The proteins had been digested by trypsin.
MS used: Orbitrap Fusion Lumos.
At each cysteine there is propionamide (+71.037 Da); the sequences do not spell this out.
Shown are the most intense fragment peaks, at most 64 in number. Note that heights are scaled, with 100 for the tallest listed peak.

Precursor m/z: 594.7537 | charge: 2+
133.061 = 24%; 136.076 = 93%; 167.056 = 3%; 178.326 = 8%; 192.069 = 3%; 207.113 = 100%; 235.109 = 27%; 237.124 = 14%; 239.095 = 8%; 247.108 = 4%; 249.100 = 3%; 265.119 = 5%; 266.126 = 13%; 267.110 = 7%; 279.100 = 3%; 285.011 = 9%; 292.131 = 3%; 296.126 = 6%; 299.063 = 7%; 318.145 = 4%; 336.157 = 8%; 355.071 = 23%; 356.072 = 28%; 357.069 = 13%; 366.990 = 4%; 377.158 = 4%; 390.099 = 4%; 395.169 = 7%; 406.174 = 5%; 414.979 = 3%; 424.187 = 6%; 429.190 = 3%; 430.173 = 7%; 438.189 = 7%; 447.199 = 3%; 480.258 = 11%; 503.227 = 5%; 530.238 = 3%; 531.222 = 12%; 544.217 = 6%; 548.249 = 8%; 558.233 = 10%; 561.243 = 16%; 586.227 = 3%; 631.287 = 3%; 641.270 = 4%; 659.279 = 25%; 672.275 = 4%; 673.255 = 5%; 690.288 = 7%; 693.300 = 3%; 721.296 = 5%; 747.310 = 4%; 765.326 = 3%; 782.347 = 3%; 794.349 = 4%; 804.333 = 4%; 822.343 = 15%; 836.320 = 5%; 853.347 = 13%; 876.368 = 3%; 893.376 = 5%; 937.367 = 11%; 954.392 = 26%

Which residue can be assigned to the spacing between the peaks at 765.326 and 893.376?
The spacing of 128.050 matches glutamine (Q), whose residue mass is 128.059.

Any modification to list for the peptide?
No reportable modification.

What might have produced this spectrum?
AYTYEHQYN
Assignment confidence: firm, 99%
Close rivals: -

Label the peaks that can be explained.
207.113 a2
136.076 imm Y
235.109 b2
954.392 y7
133.061 y1
561.243 y4
237.124 internal-YT-CO
266.126 internal-HQ
853.347 y6
531.222 internal-TYEH
937.367 y7-NH3
558.233 internal-YEHQ
336.157 b3
395.169 internal-EHQ
690.288 y5
438.189 b7-H2O++
430.173 internal-YEH
267.110 internal-EH
544.217 y4-NH3
296.126 y2
424.187 y3
893.376 b7
673.255 y5-NH3
836.320 y6-NH3
406.174 y3-H2O
265.119 internal-YT
747.310 b6-H2O
318.145 b3-H2O
377.158 internal-EHQ-H2O
672.275 y5-H2O
247.108 internal-YT-H2O
292.131 internal-QY
249.100 internal-EH-H2O
447.199 b7++
876.368 b7-NH3
765.326 b6
429.190 internal-HQY
279.100 y2-NH3

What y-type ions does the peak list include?
y1, y2, y3, y4, y5, y6 and y7.

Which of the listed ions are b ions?
b2, b3, b6 and b7.